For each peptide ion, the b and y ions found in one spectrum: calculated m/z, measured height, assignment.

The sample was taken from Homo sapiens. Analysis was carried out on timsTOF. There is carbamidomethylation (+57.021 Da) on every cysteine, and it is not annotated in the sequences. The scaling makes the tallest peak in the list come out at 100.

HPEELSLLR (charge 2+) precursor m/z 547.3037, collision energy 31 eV
235.119 Th, 23 <b2>;
288.203 Th, 9 <y2>;
364.162 Th, 8 <b3>;
401.287 Th, 10 <y3>;
488.319 Th, 15 <y4>;
493.204 Th, 5 <b4>;
601.403 Th, 20 <y5>;
606.288 Th, 6 <b5>;
693.320 Th, 9 <b6>;
730.446 Th, 57 <y6>;
806.404 Th, 7 <b7>;
859.488 Th, 78 <y7>;
919.488 Th, 13 <b8>;
956.541 Th, 100 <y8>

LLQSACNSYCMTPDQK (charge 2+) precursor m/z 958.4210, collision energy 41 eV
227.175 Th, 82 <b2>;
275.171 Th, 44 <y2>;
355.234 Th, 56 <b3>;
487.251 Th, 42 <y4>;
513.303 Th, 89 <b5>;
588.299 Th, 72 <y5>;
874.409 Th, 47 <b8>;
879.370 Th, 57 <y7>;
1129.465 Th, 100 <y9>;
1197.503 Th, 55 <b10>;
1328.543 Th, 21 <b11>;
1403.539 Th, 28 <y11>;
1429.591 Th, 46 <b12>

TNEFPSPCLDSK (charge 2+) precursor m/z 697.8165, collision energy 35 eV
216.098 Th, 28 <b2>;
345.140 Th, 87 <b3>;
349.172 Th, 52 <y3>;
462.256 Th, 35 <y4>;
492.209 Th, 100 <b4>;
589.262 Th, 24 <b5>;
622.286 Th, 49 <y5>;
676.294 Th, 24 <b6>;
719.339 Th, 28 <y6>;
806.371 Th, 11 <y7>;
903.424 Th, 81 <y8>;
933.377 Th, 22 <b8>;
1046.461 Th, 24 <b9>;
1050.492 Th, 43 <y9>;
1161.488 Th, 9 <b10>;
1179.535 Th, 43 <y10>

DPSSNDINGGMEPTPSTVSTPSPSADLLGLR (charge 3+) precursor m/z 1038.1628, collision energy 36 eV
288.203 Th, 56 <y2>;
458.309 Th, 44 <y4>;
471.274 Th, 69 <y9 2+>;
501.194 Th, 45 <b5>;
563.317 Th, 89 <y11 2+>;
571.393 Th, 30 <y5>;
613.841 Th, 51 <y12 2+>;
657.357 Th, 100 <y13 2+>;
686.420 Th, 24 <y6>;
729.305 Th, 28 <b7>;
843.348 Th, 56 <b8>;
849.457 Th, 47 <y17 2+>;
900.369 Th, 56 <b9>;
941.541 Th, 30 <y9>;
948.507 Th, 89 <y19 2+>;
957.391 Th, 17 <b10>;
1013.029 Th, 47 <y20 2+>;
1028.573 Th, 27 <y10>;
1078.549 Th, 68 <y21 2+>;
1088.431 Th, 24 <b11>;
1125.626 Th, 65 <y11>;
1135.570 Th, 48 <y23 2+>;
1217.474 Th, 17 <b12>;
1226.674 Th, 51 <y12>;
1313.706 Th, 21 <y13>;
1314.527 Th, 34 <b13>;
1363.669 Th, 15 <y27 2+>;
1415.574 Th, 19 <b14>;
1599.659 Th, 15 <b16>

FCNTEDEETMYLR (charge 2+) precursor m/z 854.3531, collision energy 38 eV
288.203 Th, 45 <y2>;
308.106 Th, 100 <b2>;
422.149 Th, 53 <b3>;
451.266 Th, 47 <y3>;
523.197 Th, 17 <b4>;
582.307 Th, 24 <y4>;
652.240 Th, 49 <b5>;
683.354 Th, 41 <y5>;
767.266 Th, 34 <b6>;
812.397 Th, 27 <y6>;
941.440 Th, 32 <y7>;
1056.467 Th, 20 <y8>;
1185.509 Th, 32 <y9>;
1286.557 Th, 39 <y10>;
1400.600 Th, 45 <y11>;
1420.503 Th, 38 <b11>

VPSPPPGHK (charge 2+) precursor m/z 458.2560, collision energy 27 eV
284.160 Th, 50 <b3>;
284.172 Th, 28 <y2>;
341.193 Th, 34 <y3>;
438.246 Th, 65 <y4>;
535.299 Th, 59 <y5>;
632.340 Th, 25 <b7>;
632.352 Th, 65 <y6>;
719.383 Th, 100 <y7>;
769.399 Th, 22 <b8>;
816.436 Th, 84 <y8>

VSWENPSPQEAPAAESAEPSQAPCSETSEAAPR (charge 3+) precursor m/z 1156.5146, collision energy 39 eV
272.172 Th, 82 <y2>;
343.209 Th, 54 <y3>;
373.187 Th, 48 <b3>;
414.246 Th, 38 <y4>;
502.230 Th, 18 <b4>;
602.767 Th, 47 <y11 2+>;
616.273 Th, 55 <b5>;
630.321 Th, 25 <y6>;
638.285 Th, 84 <y12 2+>;
702.315 Th, 55 <y13 2+>;
731.368 Th, 35 <y7>;
794.357 Th, 100 <y15 2+>;
800.357 Th, 47 <b7>;
858.878 Th, 46 <y16 2+>;
860.411 Th, 34 <y8>;
894.397 Th, 28 <y17 2+>;
1002.434 Th, 31 <y19 2+>;
1025.469 Th, 24 <b9>;
1073.471 Th, 45 <y21 2+>;
1121.998 Th, 85 <y22 2+>;
1154.511 Th, 26 <b10>;
1157.516 Th, 47 <y23 2+>;
1204.526 Th, 24 <y11>;
1222.037 Th, 54 <y24 2+>;
1225.548 Th, 60 <b11>;
1275.563 Th, 31 <y12>;
1334.593 Th, 45 <y26 2+>;
1393.638 Th, 31 <b13>;
1403.622 Th, 23 <y13>;
1426.636 Th, 29 <y28 2+>;
1587.707 Th, 30 <y15>;
1680.750 Th, 18 <b16>

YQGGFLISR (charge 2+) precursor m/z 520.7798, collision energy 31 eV
262.151 Th, 6 <y2>;
292.129 Th, 8 <b2>;
349.151 Th, 2 <b3>;
375.235 Th, 3 <y3>;
406.172 Th, 2 <b4>;
488.319 Th, 7 <y4>;
553.241 Th, 2 <b5>;
635.388 Th, 7 <y5>;
666.325 Th, 4 <b6>;
692.409 Th, 20 <y6>;
749.430 Th, 100 <y7>;
877.489 Th, 19 <y8>

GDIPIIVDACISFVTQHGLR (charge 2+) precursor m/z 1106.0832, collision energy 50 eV
383.193 Th, 86 <b4>;
482.283 Th, 100 <y4>;
496.277 Th, 92 <b5>;
609.361 Th, 67 <b6>;
610.342 Th, 41 <y5>;
708.429 Th, 63 <b7>;
711.390 Th, 66 <y6>;
810.458 Th, 88 <y7>;
957.526 Th, 53 <y8>;
1044.558 Th, 41 <y9>;
1317.673 Th, 31 <y11>;
1388.710 Th, 20 <y12>;
1503.737 Th, 80 <y13>

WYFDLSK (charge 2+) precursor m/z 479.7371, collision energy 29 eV
347.229 Th, 73 <y3>;
462.256 Th, 100 <y4>;
609.324 Th, 75 <y5>;
612.245 Th, 56 <b4>;
772.388 Th, 36 <y6>

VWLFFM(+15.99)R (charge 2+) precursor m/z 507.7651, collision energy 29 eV
286.155 Th, 59 <b2>;
616.291 Th, 100 <y4>;
729.375 Th, 84 <y5>;
840.411 Th, 29 <b6>;
915.455 Th, 77 <y6>

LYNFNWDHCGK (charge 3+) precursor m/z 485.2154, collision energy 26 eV
251.116 Th, 60 <y4 2+>;
364.165 Th, 36 <y3>;
401.669 Th, 32 <y6 2+>;
458.690 Th, 61 <y7 2+>;
501.224 Th, 100 <y4>;
532.224 Th, 71 <y8 2+>;
589.246 Th, 85 <y9 2+>;
616.251 Th, 47 <y5>;
652.309 Th, 39 <b5>;
670.777 Th, 49 <y10 2+>;
802.330 Th, 30 <y6>;
916.373 Th, 18 <y7>;
1063.441 Th, 23 <y8>

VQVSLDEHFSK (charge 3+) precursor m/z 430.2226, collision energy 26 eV
228.134 Th, 42 <b2>;
381.213 Th, 36 <y3>;
381.674 Th, 41 <y6 2+>;
438.217 Th, 33 <y7 2+>;
481.733 Th, 77 <y8 2+>;
518.272 Th, 33 <y4>;
531.267 Th, 47 <y9 2+>;
647.315 Th, 46 <y5>;
762.342 Th, 93 <y6>;
875.426 Th, 34 <y7>;
908.447 Th, 21 <b8>;
962.458 Th, 100 <y8>;
1061.526 Th, 25 <y9>

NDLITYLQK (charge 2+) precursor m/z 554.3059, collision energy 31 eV
230.077 Th, 87 <b2>;
275.171 Th, 65 <y2>;
343.161 Th, 100 <b3>;
388.255 Th, 33 <y3>;
456.245 Th, 63 <b4>;
551.319 Th, 47 <y4>;
557.293 Th, 23 <b5>;
652.366 Th, 85 <y5>;
720.356 Th, 27 <b6>;
765.451 Th, 58 <y6>;
833.440 Th, 41 <b7>;
878.535 Th, 84 <y7>;
993.562 Th, 61 <y8>